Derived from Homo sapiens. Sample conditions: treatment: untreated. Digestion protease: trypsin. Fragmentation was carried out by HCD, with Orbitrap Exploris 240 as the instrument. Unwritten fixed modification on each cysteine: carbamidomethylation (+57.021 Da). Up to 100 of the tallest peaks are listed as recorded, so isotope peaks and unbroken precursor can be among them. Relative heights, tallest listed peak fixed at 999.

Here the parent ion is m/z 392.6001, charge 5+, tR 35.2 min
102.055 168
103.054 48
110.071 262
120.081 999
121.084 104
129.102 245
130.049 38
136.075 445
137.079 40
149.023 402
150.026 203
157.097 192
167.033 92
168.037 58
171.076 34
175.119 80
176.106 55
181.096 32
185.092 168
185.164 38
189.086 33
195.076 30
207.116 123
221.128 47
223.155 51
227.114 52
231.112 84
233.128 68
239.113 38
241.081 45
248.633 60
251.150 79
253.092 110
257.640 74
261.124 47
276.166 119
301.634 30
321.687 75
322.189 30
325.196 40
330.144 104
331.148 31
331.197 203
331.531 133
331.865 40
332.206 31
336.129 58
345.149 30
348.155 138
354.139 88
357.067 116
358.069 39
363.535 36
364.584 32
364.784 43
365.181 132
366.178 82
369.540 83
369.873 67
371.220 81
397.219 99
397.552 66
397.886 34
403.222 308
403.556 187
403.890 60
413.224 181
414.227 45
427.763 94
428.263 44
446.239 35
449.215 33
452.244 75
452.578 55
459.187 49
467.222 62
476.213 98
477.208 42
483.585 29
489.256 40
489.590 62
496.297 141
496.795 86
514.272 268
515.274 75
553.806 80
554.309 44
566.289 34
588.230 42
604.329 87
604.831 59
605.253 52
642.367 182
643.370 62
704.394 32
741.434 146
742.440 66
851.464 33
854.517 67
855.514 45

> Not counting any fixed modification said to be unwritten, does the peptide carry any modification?
No modification to report.

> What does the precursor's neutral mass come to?
Result 1957.964 Da; calc: (m/z − 1.00728) × 5.

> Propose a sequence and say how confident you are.
- SPYQEFTDHLVKTHTR (very high, 99%)

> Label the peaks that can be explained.
102.06 = immonium E; 110.07 = immonium H; 120.08 = immonium F; 121.08 = immonium F 13C; 136.08 = immonium Y; 137.08 = immonium Y 13C; 157.10 = a2; 175.12 = y1; 185.09 = b2; 207.12 = y3^2; 223.16 = HL-CO internal; 233.13 = PY-CO internal; 239.11 = TH internal; 248.63 = y4-H2O^2; 251.15 = HL internal; 253.09 = DH internal; 257.64 = y4^2; 261.12 = PY internal; 276.17 = y2; 321.69 = y5^2; 322.19 = y5^2 13C; 330.14 = b3-H2O; 331.15 = b3-H2O 13C; 331.20 = y8^3; 331.53 = y8^3 13C; 331.87 = y8^3 13C2; 336.13 = TDH-H2O internal; 348.16 = b3; 354.14 = TDH internal; 366.18 = DHL internal; 369.54 = y9^3; 369.87 = y9^3 13C; 371.22 = y6^2; 403.22 = y10^3; 403.56 = y10^3 13C; 403.89 = y10^3 13C2; 413.22 = y3; 414.23 = y3 13C; 427.76 = y7^2; 428.26 = y7^2 13C; 452.24 = y11^3; 452.58 = y11^3 13C; 459.19 = b4-NH3; 467.22 = TDHL internal; 476.21 = b4; 496.30 = y8^2; 496.80 = y8^2 13C; 514.27 = y4; 515.27 = y4 13C; 553.81 = y9^2; 554.31 = y9^2 13C; 588.23 = b5-NH3; 604.33 = y10^2; 604.83 = y10^2 13C; 605.25 = b5; 642.37 = y5; 643.37 = y5 13C; 741.43 = y6; 742.44 = y6 13C; 854.52 = y7; 855.51 = y7 13C

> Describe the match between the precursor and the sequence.
The theoretical m/z is 392.6002, which gives an error of -0.3 ppm.